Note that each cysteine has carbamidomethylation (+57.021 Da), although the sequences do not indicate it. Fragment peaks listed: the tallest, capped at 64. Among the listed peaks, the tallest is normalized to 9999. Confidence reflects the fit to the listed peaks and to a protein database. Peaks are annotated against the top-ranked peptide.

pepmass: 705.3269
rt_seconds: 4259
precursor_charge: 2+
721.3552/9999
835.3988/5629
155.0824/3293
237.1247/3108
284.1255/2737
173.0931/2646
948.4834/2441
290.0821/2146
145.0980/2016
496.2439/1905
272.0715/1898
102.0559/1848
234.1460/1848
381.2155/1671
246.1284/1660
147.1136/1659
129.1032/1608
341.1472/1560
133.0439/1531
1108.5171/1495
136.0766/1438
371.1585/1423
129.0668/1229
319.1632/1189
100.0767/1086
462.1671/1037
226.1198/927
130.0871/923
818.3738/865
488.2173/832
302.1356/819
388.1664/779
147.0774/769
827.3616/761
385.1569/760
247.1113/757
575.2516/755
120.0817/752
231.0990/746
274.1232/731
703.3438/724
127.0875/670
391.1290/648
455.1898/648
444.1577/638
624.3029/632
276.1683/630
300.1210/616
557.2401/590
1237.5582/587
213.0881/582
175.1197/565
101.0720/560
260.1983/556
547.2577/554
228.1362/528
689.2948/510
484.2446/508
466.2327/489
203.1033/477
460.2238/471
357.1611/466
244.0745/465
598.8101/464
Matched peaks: 721.36 [y6+]; 835.40 [y7+]; 155.08 [b2-H2O+]; 284.13 [b3-H2O+]; 173.09 [b2+]; 948.48 [y8+]; 290.08 [EC internal]; 145.10 [a2+]; 496.24 [y4+]; 272.07 [EC-H2O internal]; 102.06 [Imm-E]; 234.15 [y2+]; 381.22 [y3+]; 246.13 [CI-CO internal]; 147.11 [y1+]; 129.10 [y1-H2O+]; 341.15 [PQD internal]; 133.04 [Imm-C(cam)]; 1108.52 [y9+]; 462.17 [b4+]; 226.12 [PQ internal]; 130.09 [y1-NH3+]; 818.37 [y7-NH3+]; 488.22 [PQDF internal]; 302.14 [b3+]; 388.17 [CIN internal]; 575.25 [b5+]; 120.08 [Imm-F]; 231.10 [TE internal]; 274.12 [CI internal]; 703.34 [y6-H2O+]; 391.13 [TEC internal]; 455.19 [NPQD internal]; 444.16 [b4-H2O+]; 624.30 [y5+]; 557.24 [b5-H2O+]; 1237.56 [y10+]; 213.09 [TE-H2O internal]; 101.07 [Imm-Q]; 547.26 [a5+]; 228.14 [IN internal]; 689.29 [b6+]; 466.23 [y8-NH3++]; 203.10 [TE-CO internal]
Peptide matches:
1. ATECINPQDFSK	confident
Modified residues: only the fixed ones | Elemental formula: C59H92N16O22S | Theoretical neutral mass: 1408.6293 Da | Explained intensity: 79% | Protein: Alcohol dehydrogenase class-3 (ADH5, P11766) | Residues: 237-248

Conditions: The sample comes from Homo sapiens. Sample details: method: Q Exactive, LC-MS/MS. Fragmentation used: HCD.